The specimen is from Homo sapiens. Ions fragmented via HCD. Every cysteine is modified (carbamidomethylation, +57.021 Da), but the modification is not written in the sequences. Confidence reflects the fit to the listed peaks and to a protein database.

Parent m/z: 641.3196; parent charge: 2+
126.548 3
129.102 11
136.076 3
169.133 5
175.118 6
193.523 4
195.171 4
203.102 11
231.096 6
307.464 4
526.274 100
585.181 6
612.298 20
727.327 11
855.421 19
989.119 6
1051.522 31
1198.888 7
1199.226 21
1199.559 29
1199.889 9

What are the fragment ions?
y1 (175.118); a2 (203.102); b2 (231.096); y8^2+ (526.274); y4 (612.298); y5 (727.327); y6 (855.421)

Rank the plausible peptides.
{"TEPVKDHNWR": "99%"}

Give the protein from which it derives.
Tripartite motif-containing protein 16 (TRIM16, O95361), residues 120 to 129.